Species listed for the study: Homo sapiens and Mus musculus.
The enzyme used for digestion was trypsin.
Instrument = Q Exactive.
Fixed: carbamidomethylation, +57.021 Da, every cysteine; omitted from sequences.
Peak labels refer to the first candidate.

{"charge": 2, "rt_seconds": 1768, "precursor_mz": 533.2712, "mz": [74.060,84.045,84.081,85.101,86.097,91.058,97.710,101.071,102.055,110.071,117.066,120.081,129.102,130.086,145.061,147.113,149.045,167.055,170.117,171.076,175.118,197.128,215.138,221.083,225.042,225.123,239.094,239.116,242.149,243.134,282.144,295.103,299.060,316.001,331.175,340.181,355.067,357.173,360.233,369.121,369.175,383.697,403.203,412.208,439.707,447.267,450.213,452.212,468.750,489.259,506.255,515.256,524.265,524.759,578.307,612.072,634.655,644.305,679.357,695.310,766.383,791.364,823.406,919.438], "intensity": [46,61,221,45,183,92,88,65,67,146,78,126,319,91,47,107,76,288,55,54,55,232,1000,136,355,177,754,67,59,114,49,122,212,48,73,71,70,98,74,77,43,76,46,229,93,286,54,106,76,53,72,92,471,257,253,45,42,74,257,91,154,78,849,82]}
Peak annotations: 147.113 is y(1), 360.233 is y(3), 447.267 is y(4), 578.307 is y(5), 679.357 is y(6), 340.181 is y(6)(2+), 766.383 is y(7), 383.697 is y(7)(2+), 823.406 is y(8), 412.208 is y(8)(2+), 468.750 is y(9)(2+), 243.134 is b(2), 919.438 is b(9), 129.102 is y(1)-H2O, 130.086 is y(1)-NH3, 331.175 is y(6)-H2O(2+), 403.203 is y(8)-H2O(2+), 225.123 is b(2)-H2O, 282.144 is b(3)-H2O, 369.175 is b(4)-H2O, 102.055 is a(1), 215.138 is a(2), 524.265 is parent-H2O(2+), 524.759 is parent-NH3(2+), 117.066 is GS-CO internal, 145.061 is GS internal, 74.060 is imm. T, 84.045 is imm. E-H2O, 84.081 is imm. K-NH3, 86.097 is imm. L/I
Potential peptides:
#1 EIGSTMSGRK [very strong]
PTMs: none; Elemental formula: C42H76N14O16S; Precursor error: -0.6 ppm; Intensity explained: 59%; Backbone bonds with an ion: 8 of 9; Order taken from the database: G8-R9